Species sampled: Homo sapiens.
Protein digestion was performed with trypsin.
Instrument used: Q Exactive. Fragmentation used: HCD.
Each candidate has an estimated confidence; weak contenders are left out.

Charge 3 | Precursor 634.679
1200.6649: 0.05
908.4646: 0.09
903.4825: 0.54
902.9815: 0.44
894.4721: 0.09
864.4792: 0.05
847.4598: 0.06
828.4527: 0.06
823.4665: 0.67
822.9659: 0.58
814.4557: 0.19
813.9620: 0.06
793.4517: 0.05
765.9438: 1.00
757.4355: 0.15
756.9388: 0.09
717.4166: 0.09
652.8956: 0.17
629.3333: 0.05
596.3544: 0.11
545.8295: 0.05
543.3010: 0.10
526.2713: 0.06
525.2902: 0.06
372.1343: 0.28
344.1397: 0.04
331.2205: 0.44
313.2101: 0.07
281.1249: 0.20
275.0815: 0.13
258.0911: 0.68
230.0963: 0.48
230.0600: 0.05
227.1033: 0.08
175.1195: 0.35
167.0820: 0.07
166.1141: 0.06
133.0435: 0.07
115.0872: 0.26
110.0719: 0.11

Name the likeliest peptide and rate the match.
  PC(cam)NPELTLIAHLPDRR (strong)

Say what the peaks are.
110.0719 H immonium
133.0435 C(cam) immonium
166.1141 y2^2
175.1195 y1
227.1033 internal PE
230.0963 a2
258.0911 b2
275.0815 internal C(cam)N
313.2101 y2-H2O
331.2205 y2
344.1397 a3
372.1343 b3
525.2902 y4-H2O
526.2713 y4-NH3
543.3010 y4
545.8295 y9^2
596.3544 y10^2
652.8956 y11^2
717.4166 y12^2
756.9388 y13-H2O^2
757.4355 y13-NH3^2
765.9438 y13^2
793.4517 y6
813.9620 y14-H2O^2
814.4557 y14-NH3^2
822.9659 y14^2
823.4665 y14^2 13C
847.4598 y7-NH3
864.4792 y7
894.4721 y15-NH3^2
902.9815 y15^2
903.4825 y15^2 13C